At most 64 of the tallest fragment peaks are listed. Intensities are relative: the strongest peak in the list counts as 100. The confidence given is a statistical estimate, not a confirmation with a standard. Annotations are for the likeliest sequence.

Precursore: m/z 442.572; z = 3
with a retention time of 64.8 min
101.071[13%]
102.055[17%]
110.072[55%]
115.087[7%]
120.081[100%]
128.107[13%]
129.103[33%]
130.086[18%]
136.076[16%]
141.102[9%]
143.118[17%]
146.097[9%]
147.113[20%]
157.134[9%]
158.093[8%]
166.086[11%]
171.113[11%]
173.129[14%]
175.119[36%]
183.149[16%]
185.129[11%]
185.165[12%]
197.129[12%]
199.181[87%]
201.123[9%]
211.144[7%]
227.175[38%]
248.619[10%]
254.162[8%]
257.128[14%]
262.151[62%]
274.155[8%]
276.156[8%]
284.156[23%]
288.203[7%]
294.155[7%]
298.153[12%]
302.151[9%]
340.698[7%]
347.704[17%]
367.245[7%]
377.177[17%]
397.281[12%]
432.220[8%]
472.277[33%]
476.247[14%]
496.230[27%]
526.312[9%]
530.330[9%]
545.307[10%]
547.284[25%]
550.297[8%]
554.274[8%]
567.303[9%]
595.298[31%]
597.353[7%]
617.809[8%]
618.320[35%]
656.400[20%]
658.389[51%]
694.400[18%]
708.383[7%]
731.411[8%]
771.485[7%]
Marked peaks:
175.12 → y1 +R
262.15 → y2 +S
377.18 → y3 +D
476.25 → y4 +V
547.28 → y5 +A
618.32 → y6 +A
731.41 → y7 +I
302.15 → b2 +[Delta:H(2)C(2)]-FQ
496.23 → b4 +HG
248.62 → b4²⁺
595.30 → b5 +V
298.15 → b5²⁺
708.38 → b6 +I
158.09 → y1-NH3
146.10 → a1
274.16 → a2
567.30 → a5
294.16 → internal HGV
101.07 → Q immonium
110.07 → H immonium
120.08 → F immonium
First choice: [Delta:H(2)C(2)]-FQHGVIAAVDSR
Reliability: 85%
Calculated monoisotopic mass: 1324.6888 Da | Bond coverage: 9 of 11 | Source protein: Proteasome subunit beta type-8 (PSMB8, P28062) | Residues: 80-91 | Order not shown by the fragments: F1-Q2, H3-G4

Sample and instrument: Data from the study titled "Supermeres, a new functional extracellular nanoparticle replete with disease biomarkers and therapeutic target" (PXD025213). The biological source of the sample is Homo sapiens. Enzymatic digestion was performed using trypsin. Precursors were fragmented using HCD; instrument: Q Exactive Plus.